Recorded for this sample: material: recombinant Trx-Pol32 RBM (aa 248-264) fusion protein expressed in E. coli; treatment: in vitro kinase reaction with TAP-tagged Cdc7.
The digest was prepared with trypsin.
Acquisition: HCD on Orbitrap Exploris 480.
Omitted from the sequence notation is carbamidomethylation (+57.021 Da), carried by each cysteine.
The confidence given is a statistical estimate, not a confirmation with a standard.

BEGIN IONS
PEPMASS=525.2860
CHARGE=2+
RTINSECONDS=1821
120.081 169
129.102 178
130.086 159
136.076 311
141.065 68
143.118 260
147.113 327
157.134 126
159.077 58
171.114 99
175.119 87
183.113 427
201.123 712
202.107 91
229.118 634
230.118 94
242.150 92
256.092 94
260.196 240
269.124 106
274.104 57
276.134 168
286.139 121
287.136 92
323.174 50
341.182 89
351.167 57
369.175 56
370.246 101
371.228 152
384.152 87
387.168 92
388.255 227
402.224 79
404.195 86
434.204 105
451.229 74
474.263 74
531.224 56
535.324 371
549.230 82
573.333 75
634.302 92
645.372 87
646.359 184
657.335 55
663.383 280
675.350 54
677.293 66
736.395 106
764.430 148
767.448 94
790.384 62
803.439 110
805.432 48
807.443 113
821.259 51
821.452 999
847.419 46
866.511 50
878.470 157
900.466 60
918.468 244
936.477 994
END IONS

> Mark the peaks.
821.45 -> y7 | 936.48 -> y8 | 201.12 -> a2 | 229.12 -> b2 | 535.32 -> y4 | 147.11 -> y1 | 663.38 -> y5 | 918.47 -> y8-18 | 260.20 -> y2 | 388.26 -> y3 | 646.36 -> y5-17 | 129.10 -> y1-18 | 120.08 -> Imm-F | 276.13 -> int QF | 130.09 -> y1-17 | 371.23 -> y3-17 | 764.43 -> y6 | 286.14 -> b3 | 803.44 -> y7-18 | 269.12 -> int GTQ-18 | 434.20 -> int GTQF | 370.25 -> y3-18 | 256.09 -> int DGT-18 | 242.15 -> int QL | 287.14 -> int GTQ | 404.20 -> int QFQ | 402.22 -> y7-18^2 | 141.07 -> int GT-18 | 159.08 -> int GT | 274.10 -> int DGT | 369.18 -> b4-18

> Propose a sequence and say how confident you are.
{"LDGTQFQLK": 0.99}

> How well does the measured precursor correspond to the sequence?
Against the calculated m/z of 525.2849, the error is +2.0 ppm.

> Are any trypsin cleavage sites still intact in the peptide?
The peptide contains none.

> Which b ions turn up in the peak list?
b2 and b3.